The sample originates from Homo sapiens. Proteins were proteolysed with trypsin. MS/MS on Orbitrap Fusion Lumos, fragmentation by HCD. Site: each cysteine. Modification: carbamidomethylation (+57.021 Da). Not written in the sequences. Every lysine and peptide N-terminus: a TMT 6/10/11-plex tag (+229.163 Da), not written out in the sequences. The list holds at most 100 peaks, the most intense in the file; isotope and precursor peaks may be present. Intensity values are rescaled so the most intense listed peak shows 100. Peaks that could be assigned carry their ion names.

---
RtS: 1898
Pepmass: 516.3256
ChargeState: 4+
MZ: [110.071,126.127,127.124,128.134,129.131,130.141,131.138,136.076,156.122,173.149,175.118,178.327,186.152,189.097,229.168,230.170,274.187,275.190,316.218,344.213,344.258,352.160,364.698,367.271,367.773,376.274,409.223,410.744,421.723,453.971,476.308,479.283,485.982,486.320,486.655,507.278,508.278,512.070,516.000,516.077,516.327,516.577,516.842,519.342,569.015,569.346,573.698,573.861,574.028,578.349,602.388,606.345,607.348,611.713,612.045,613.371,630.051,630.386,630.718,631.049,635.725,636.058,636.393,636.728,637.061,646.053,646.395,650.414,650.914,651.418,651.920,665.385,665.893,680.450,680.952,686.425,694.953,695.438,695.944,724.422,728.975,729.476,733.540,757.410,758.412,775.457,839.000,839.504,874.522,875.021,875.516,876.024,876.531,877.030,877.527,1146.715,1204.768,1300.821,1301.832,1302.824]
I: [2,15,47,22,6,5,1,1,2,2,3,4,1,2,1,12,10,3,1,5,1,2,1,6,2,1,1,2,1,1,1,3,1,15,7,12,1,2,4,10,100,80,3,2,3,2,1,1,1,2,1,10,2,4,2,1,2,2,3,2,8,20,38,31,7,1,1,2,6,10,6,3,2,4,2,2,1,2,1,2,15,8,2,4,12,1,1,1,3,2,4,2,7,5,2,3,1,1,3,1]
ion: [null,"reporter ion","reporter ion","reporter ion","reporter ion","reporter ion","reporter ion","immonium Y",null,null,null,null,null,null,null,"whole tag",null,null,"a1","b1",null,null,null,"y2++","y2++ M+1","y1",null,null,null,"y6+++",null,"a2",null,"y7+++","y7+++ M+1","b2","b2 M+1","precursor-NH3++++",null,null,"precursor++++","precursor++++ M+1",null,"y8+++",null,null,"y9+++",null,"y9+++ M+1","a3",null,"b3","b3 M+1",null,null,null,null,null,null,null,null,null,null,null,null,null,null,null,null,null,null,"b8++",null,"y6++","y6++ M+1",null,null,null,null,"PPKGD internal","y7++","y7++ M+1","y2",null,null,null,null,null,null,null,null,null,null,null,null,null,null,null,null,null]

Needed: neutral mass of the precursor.
2061.273 Da; that is (m/z − 1.00728) times 4.

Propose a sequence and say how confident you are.
NYVPPKGDKK
Posterior probability: 99%
Other candidates: none close

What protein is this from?
High mobility group protein B2 (HMGB2, P26583), residues 77 to 86.